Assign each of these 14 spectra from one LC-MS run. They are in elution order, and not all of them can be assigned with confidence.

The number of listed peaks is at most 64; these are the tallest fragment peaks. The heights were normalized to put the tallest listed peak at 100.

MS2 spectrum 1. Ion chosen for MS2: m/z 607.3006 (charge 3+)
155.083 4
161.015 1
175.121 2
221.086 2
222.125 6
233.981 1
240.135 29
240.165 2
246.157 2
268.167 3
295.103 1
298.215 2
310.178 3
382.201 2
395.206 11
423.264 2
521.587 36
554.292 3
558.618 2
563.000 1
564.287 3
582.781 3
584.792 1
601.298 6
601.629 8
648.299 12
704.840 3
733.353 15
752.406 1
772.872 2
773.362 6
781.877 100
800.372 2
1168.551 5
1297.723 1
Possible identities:
* EKPGIMAGTD(cam)RPDYGR, 55%
* EKPGIM(cam)AGTDRPDYGR, 10%
The site of the modification is ambiguous.
Labelled peaks under the best match:
  175.121 y1
  395.206 y3
  382.201 y6(2+)
  582.781 y10(2+)
  648.299 y11(2+)
  704.840 y12(2+)
  733.353 y13(2+)
  781.877 y14(2+)
  521.587 y14(3+)
  564.287 y15(3+)
  772.872 y14-H2O(2+)
  773.362 y14-NH3(2+)
  240.135 b2-H2O
  601.298 parent-H2O(3+)
  601.629 parent-NH3(3+)
  155.083 internal PG
  268.167 internal PGI

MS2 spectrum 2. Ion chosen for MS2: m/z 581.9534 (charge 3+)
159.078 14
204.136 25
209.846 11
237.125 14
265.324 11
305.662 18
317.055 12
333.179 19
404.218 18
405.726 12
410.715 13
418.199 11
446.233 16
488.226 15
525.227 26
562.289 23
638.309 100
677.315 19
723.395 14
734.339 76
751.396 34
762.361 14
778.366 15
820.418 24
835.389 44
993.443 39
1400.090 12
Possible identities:
* MGHAGAIISATGDSAAE(cam)K, 45%
* MGHAGAIISATGDSAAEK(cam), 30%
The site of the modification is ambiguous.
Labelled peaks under the best match:
  333.179 y2
  404.218 y3
  562.289 y5
  677.315 y6
  734.339 y7
  835.389 y8
  418.199 y8(2+)
  993.443 y10
  525.227 b6
  638.309 b7
  751.396 b8
  488.226 y10-H2O(2+)
  820.418 b9-H2O
  410.715 b9-H2O(2+)
  446.233 b10-H2O(2+)
  159.078 internal SA

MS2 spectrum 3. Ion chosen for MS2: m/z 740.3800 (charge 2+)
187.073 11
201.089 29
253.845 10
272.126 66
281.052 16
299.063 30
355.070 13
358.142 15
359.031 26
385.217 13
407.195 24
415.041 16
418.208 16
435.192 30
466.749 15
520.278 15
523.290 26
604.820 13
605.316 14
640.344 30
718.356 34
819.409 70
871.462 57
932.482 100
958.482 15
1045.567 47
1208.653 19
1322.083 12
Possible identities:
* AEAYILTK(cam)DEGGR, 45%
* AEAYILTKD(cam)EGGR, 25%
The site of the modification is ambiguous.
Labelled peaks under the best match:
  418.208 y4
  718.356 y6
  819.409 y7
  932.482 y8
  466.749 y8(2+)
  1045.567 y9
  523.290 y9(2+)
  1208.653 y10
  604.820 y10(2+)
  640.344 y11(2+)
  201.089 b2
  272.126 b3
  435.192 b4
  407.195 a4
  187.073 internal EG
  605.316 y10(2+) 13C

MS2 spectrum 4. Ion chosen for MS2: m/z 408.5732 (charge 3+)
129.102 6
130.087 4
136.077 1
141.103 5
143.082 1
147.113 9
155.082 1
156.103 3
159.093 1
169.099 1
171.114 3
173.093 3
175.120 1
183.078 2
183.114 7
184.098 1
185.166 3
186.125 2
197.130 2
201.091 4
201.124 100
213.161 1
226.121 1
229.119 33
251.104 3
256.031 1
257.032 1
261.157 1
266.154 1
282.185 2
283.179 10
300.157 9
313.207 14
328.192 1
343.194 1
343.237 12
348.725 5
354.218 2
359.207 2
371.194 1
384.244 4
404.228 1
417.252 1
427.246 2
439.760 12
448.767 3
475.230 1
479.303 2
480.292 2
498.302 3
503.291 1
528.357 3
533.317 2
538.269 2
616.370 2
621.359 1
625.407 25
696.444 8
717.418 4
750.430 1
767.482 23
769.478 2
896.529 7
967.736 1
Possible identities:
* DLVEGAPK(cam)PIK, 30%
* DLVEAGPK(cam)PIK, 5%
The peaks leave doubt about the order of one residue pair.
Labelled peaks under the best match:
  147.113 y1
  767.482 y7
  384.244 y7(2+)
  896.529 y8
  448.767 y8(2+)
  498.302 y9(2+)
  229.119 b2
  328.192 b3
  129.102 y1-H2O
  130.087 y1-NH3
  439.760 y8-H2O(2+)
  201.124 a2
  141.103 internal AP-CO
  169.099 internal AP
  185.166 internal LV-CO
  213.161 internal LV
  226.121 internal GAP
  283.179 internal PK(cam)
  354.218 internal APK(cam)

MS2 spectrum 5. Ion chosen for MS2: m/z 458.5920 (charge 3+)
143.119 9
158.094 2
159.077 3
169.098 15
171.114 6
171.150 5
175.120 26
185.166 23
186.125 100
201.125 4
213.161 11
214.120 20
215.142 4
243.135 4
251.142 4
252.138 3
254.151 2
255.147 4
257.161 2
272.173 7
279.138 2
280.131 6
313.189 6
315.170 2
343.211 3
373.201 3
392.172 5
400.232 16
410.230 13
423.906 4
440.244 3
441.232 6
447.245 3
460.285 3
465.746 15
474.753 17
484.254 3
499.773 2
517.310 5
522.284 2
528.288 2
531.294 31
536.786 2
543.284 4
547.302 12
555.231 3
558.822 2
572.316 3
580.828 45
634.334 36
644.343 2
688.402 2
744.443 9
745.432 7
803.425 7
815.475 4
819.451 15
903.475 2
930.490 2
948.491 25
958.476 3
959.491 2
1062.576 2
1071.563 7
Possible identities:
* NVVIEK(cam)SFGAPR, 90%
Precursor mass error: +5.7 ppm | Order not shown by the fragments: N1-V2
Labelled peaks:
  175.120 y1
  272.173 y2
  343.211 y3
  400.232 y4
  547.302 y5
  634.334 y6
  819.451 y7
  410.230 y7(2+)
  948.491 y8
  474.753 y8(2+)
  531.294 y9(2+)
  580.828 y10(2+)
  214.120 b2
  313.189 b3
  158.094 y1-NH3
  255.147 y2-NH3
  930.490 y8-H2O
  465.746 y8-H2O(2+)
  522.284 y9-H2O(2+)
  572.316 y10-NH3(2+)
  543.284 b10-NH3(2+)
  186.125 a2
  169.098 internal AP
  185.166 internal VI-CO
  213.161 internal VI
  215.142 internal IE-CO
  243.135 internal IE
  315.170 internal EK(cam)

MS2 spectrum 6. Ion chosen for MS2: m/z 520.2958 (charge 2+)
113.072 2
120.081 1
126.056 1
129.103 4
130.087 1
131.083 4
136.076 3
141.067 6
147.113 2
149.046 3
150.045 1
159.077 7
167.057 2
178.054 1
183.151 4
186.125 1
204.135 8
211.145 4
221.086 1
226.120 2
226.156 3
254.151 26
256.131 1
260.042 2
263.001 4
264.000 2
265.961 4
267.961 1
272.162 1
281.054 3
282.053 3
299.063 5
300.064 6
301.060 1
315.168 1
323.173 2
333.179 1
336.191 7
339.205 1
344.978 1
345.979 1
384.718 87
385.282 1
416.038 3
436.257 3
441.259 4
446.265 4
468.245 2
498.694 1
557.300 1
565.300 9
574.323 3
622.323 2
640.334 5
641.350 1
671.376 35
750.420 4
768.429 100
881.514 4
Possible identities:
* ASLPPQIEGK, 99%
Precursor mass error: +5.8 ppm | Protein match: Parvulin-like PPIase (SAMN05444581_10932, A0A1I4A2M7) | Peptide ends: one end was not made by the enzyme | Order not shown by the fragments: A1-S2
Labelled peaks:
  147.113 y1
  204.135 y2
  333.179 y3
  446.265 y4
  574.323 y5
  671.376 y6
  336.191 y6(2+)
  768.429 y7
  384.718 y7(2+)
  881.514 y8
  441.259 y8(2+)
  159.077 b2
  272.162 b3
  129.103 y1-H2O
  130.087 y1-NH3
  186.125 y2-H2O
  315.168 y3-H2O
  557.300 y5-NH3
  750.420 y7-H2O
  141.067 b2-H2O
  254.151 b3-H2O
  131.083 a2
  183.151 internal LP-CO
  211.145 internal LP
  226.120 internal PQ
  323.173 internal PPQ
  339.205 internal PQI
  436.257 internal LPPQ
  468.245 internal PQIE
  565.300 internal PPQIE
  622.323 internal PPQIEG

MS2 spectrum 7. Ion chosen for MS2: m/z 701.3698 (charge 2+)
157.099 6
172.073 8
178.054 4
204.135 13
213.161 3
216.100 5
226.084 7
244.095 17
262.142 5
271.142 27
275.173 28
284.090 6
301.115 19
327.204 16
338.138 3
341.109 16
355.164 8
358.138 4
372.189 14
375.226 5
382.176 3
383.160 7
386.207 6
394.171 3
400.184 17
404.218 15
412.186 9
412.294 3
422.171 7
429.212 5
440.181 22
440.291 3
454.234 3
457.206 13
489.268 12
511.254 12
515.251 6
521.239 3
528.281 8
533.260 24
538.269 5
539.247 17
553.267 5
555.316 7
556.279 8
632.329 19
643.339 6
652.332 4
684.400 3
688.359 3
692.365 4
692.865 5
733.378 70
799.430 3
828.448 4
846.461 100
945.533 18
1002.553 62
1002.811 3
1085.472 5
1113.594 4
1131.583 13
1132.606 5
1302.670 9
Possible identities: unidentified

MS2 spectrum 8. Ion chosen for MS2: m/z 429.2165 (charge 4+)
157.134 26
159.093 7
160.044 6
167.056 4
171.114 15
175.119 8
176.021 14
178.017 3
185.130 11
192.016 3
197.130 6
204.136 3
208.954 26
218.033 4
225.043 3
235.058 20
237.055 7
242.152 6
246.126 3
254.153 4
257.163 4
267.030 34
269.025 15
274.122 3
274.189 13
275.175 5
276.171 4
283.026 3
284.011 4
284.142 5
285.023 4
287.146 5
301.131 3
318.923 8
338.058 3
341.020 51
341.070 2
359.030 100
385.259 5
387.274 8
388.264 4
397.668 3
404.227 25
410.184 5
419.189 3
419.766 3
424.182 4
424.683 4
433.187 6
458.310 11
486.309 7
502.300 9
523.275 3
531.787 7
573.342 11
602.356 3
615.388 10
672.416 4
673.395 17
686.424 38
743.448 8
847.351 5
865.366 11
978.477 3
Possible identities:
* YHPHGDSAIYDALVR, 90%
Precursor mass error: +5.7 ppm | Protein match: DNA gyrase subunit A (gyrA, A0A1I3WER6) | Order not shown by the fragments: Y1-H2, P3-S7, I9-Y10
Labelled peaks:
  175.119 y1
  274.189 y2
  387.274 y3
  458.310 y4
  573.342 y5
  301.131 b2
  397.668 b7(2+)
  865.366 b8
  433.187 b8(2+)
  257.163 y2-NH3
  847.351 b8-H2O
  424.182 b8-H2O(2+)
  424.683 b8-H2O(2+) 13C

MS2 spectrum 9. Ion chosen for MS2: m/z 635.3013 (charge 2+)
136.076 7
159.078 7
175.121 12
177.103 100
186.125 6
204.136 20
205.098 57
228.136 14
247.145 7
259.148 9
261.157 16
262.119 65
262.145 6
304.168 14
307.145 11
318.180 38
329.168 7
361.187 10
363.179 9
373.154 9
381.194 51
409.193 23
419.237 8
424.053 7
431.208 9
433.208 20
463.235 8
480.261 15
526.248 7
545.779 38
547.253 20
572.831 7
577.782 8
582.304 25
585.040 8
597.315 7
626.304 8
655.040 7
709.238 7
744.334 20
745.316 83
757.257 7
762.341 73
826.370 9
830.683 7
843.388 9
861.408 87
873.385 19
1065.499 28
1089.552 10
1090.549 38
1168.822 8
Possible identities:
* GFGFVQSNDGGK(cam), 70%
Labelled peaks:
  204.136 y1
  261.157 y2
  318.180 y3
  433.208 y4
  547.253 y5
  762.341 y7
  861.408 y8
  431.208 y8(2+)
  1065.499 y10
  205.098 b2
  262.119 b3
  409.193 b4
  186.125 y1-H2O
  744.334 y7-H2O
  745.316 y7-NH3
  373.154 y7-NH3(2+)
  843.388 y8-H2O
  177.103 a2
  381.194 a4
  228.136 internal VQ
  247.145 internal FV
  304.168 internal GFV

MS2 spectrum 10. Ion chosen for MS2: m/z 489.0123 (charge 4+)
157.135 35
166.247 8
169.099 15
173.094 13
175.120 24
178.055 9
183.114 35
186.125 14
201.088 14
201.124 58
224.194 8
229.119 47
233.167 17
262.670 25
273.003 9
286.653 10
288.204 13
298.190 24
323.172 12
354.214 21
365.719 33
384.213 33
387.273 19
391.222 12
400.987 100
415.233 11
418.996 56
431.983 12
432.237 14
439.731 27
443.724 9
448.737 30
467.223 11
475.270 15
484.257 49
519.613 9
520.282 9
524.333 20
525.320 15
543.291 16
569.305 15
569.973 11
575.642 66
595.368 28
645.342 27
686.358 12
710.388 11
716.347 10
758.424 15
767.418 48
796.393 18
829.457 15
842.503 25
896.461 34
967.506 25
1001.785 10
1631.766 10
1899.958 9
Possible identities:
* LDPAK(cam)YAGLAEGDAHVIR, 80%
Labelled peaks:
  175.120 y1
  288.204 y2
  387.273 y3
  524.333 y4
  262.670 y4(2+)
  595.368 y5
  298.190 y5(2+)
  710.388 y6
  767.418 y7
  384.213 y7(2+)
  896.461 y8
  448.737 y8(2+)
  967.506 y9
  484.257 y9(2+)
  323.172 y9(3+)
  569.305 y11(2+)
  686.358 y13(2+)
  519.613 y14(3+)
  543.291 y15(3+)
  575.642 y16(3+)
  431.983 y16(4+)
  229.119 b2
  439.731 y8-H2O(2+)
  520.282 b10-H2O(2+)
  201.124 a2
  169.099 internal PA
  173.094 internal AE-CO
  201.088 internal AE
  354.214 internal PAK(cam)
  645.342 internal PAK(cam)YAG
  432.237 y16(4+) 13C

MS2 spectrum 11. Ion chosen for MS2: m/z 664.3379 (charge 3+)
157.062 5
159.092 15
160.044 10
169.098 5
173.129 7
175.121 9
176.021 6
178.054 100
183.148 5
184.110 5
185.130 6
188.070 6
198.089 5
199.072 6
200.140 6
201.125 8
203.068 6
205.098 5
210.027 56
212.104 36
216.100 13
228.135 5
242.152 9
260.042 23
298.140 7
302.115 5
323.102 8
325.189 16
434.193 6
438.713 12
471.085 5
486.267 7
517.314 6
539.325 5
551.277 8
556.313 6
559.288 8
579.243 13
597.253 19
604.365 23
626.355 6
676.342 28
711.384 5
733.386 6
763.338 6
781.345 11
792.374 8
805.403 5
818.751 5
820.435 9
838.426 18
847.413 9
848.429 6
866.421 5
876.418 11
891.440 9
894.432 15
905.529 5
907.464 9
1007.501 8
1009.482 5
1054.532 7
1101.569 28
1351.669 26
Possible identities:
* SDLPNIPAEFSSEPFK(cam)R, 70%
Labelled peaks:
  175.121 y1
  604.365 y4
  733.386 y5
  820.435 y6
  907.464 y7
  1054.532 y8
  1351.669 y11
  676.342 y11(2+)
  838.426 y14(2+)
  559.288 y14(3+)
  203.068 b2
  298.140 b3-H2O

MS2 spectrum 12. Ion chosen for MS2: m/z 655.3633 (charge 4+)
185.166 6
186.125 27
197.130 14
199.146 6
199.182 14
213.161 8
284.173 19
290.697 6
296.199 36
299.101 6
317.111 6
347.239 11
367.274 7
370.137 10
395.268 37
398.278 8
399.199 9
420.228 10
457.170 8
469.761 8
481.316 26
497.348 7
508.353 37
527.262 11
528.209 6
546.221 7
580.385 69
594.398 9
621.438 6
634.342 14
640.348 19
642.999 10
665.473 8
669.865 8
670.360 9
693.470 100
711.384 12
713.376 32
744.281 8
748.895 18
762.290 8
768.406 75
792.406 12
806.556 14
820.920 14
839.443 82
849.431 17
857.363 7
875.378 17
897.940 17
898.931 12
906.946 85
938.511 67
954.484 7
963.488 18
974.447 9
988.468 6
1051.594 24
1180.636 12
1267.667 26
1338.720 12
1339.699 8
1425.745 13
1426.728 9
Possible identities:
* GKPVVVLIN(deam)GGSASASEIVAGALQDHK, 90%
Precursor mass error: +6.3 ppm | Order not shown by the fragments: G1-K2, P3-V5, H26-K27
Labelled peaks:
  284.173 y2
  399.199 y3
  527.262 y4
  640.348 y5
  711.384 y6
  768.406 y7
  839.443 y8
  420.228 y8(2+)
  938.511 y9
  469.761 y9(2+)
  1051.594 y10
  1180.636 y11
  1267.667 y12
  634.342 y12(2+)
  1338.720 y13
  669.865 y13(2+)
  1425.745 y14
  713.376 y14(2+)
  748.895 y15(2+)
  792.406 y16(2+)
  820.920 y17(2+)
  849.431 y18(2+)
  906.946 y19(2+)
  963.488 y20(2+)
  186.125 b2
  481.316 b5
  580.385 b6
  290.697 b6(2+)
  693.470 b7
  347.239 b7(2+)
  806.556 b8
  897.940 y19-H2O(2+)
  954.484 y20-H2O(2+)
  395.268 b8-NH3(2+)
  665.473 a7
  185.166 internal VL-CO
  197.130 internal PV
  199.146 internal VV
  213.161 internal VL
  296.199 internal PVV
  317.111 internal N(deam)GGS
  508.353 internal PVVVL
  621.438 internal PVVVLI

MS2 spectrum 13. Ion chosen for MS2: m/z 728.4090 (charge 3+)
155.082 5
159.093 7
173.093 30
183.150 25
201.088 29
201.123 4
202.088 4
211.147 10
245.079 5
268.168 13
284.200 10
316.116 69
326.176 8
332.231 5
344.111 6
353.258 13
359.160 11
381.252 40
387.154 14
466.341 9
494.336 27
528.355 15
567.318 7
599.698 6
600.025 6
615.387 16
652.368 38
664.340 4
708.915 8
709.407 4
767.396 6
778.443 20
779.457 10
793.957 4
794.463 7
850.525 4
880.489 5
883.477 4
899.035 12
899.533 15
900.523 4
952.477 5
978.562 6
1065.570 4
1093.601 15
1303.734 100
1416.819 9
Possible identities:
* AEDAPIGLIPIDSLYSPVK(cam)K, 70%
* AEDAPIGLIPIDSLYSPVKK(cam), 5%
The site of the modification is ambiguous.
Labelled peaks under the best match:
  332.231 y2
  528.355 y4
  615.387 y5
  778.443 y6
  978.562 y8
  1093.601 y9
  1303.734 y11
  652.368 y11(2+)
  1416.819 y12
  708.915 y12(2+)
  793.957 y14(2+)
  850.525 y15(2+)
  899.035 y16(2+)
  201.088 b2
  316.116 b3
  387.154 b4
  767.396 b8
  880.489 b9
  173.093 a2
  359.160 a4
  183.150 internal PI-CO
  201.123 internal SL
  211.147 internal PI
  245.079 internal ED
  268.168 internal PIG
  284.200 internal IGL
  381.252 internal PIGL
  494.336 internal PIGLI
  899.533 y16(2+) 13C

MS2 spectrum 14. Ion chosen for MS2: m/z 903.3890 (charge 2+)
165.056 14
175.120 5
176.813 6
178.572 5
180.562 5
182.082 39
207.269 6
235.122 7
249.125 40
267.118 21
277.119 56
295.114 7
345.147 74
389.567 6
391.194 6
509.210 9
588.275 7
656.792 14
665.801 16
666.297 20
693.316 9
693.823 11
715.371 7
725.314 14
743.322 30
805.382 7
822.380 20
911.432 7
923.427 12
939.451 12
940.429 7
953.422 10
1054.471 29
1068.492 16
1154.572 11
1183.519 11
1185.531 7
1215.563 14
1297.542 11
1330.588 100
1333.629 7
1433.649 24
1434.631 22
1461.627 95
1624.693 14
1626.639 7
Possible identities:
* FEMTPHPVEFDMYY, 99%
Precursor mass error: +8.7 ppm | Protein match: Glutamine synthetase (glnA, A0A3G8M7X7) | Peptide ends: one end was not made by the enzyme | Order not shown by the fragments: F1-E2, M3-T4, P5-H6, P7-V8
Labelled peaks:
  182.082 y1
  345.147 y2
  277.119 b2
  509.210 b4
  743.322 b6
  939.451 b8
  1068.492 b9
  1215.563 b10
  1330.588 b11
  665.801 b11(2+)
  1461.627 b12
  1624.693 b13
  725.314 b6-H2O
  822.380 b7-H2O
  656.792 b11-H2O(2+)
  249.125 a2
  235.122 internal PH
  267.118 internal MY-CO
  295.114 internal MY
  588.275 internal PVEFD
  666.297 b11(2+) 13C

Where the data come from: Species listed for the study: Methylocystis rosea SV97 and Methylocapsa palsarum. The study asks how atmospheric methane-oxidizing bacteria adjust their proteome to grow on air. Filter cultures of three strains (Methylocapsa gorgona MG08, Methylocystis rosea SV97, Methylocapsa palsarum NE2) were grown on air (~1.9 p.p.m.v. CH4) for seven months or on ~1000 p.p.m.v. CH4 in air for two weeks. Their proteomes were compared by label-free LC-MS/MS. Digested with trypsin. Mass spectrometer: Orbitrap Exploris 480. Fragmentation method: HCD.